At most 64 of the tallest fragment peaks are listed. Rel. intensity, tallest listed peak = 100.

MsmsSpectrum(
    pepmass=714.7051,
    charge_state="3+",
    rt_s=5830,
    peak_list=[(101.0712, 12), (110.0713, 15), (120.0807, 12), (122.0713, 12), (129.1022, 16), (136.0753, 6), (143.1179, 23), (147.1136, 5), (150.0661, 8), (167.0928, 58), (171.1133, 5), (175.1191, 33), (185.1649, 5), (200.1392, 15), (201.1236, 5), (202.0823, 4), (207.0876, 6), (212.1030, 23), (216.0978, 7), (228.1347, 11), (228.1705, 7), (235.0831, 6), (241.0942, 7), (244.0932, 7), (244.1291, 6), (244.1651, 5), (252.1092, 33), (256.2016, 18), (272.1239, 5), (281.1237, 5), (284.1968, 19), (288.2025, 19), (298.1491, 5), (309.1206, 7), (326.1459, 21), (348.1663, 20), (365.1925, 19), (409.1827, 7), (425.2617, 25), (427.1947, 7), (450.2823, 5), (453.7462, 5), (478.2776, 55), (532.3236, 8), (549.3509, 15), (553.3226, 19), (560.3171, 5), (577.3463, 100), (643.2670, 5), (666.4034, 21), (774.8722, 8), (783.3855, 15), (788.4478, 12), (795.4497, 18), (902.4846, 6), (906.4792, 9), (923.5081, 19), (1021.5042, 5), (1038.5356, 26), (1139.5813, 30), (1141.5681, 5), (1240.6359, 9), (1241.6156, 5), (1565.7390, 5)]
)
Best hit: (cam)-HGLLVPNNTTDQELQHIR
Reliability: 65%
Next best: H(cam)GLLVPNNTTDQELQHIR, probability 5%; something unlisted, probability 30%
The fragments leave the site open.
Identified fragments, taking the likeliest candidate: [(101.07, "Q immonium"), (110.07, "H immonium"), (143.12, "int(GL-CO)"), (167.09, "a1"), (171.11, "int(GL)"), (175.12, "y1"), (212.10, "int(PN)"), (216.10, "int(NT)"), (244.09, "int(DQ)"), (252.11, "b2"), (284.20, "int(GLL)"), (288.20, "y2"), (326.15, "int(PNN)"), (365.19, "b3"), (425.26, "y3"), (427.19, "int(PNNT)"), (450.28, "a4"), (453.75, "y7-NH3 2+"), (478.28, "b4"), (549.35, "a5"), (553.32, "y4"), (577.35, "b5"), (643.27, "int(PNNTTD)"), (666.40, "y5"), (774.87, "y13-NH3 2+"), (783.39, "y13 2+"), (788.45, "b7"), (795.45, "y6"), (902.48, "b8"), (906.48, "y7-NH3"), (923.51, "y7"), (1021.50, "y8-NH3"), (1038.54, "y8"), (1139.58, "y9"), (1240.64, "y10")]

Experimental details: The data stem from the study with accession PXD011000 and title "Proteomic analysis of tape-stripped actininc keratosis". This sample is of Homo sapiens origin. The study evaluates tape stripping of the stratum corneum as a non-invasive way to profile the skin proteome in actinic keratosis. Tape strips from lesional and normal skin of five patients were analysed by label-free LC-MS/MS, each in two technical replicate injections. The sample: material: skin stratum corneum (tape strip); clinical group: actinic keratosis lesion. Proteins were subjected to digestion with trypsin. Spectra were acquired by HCD fragmentation; the instrument was Q Exactive.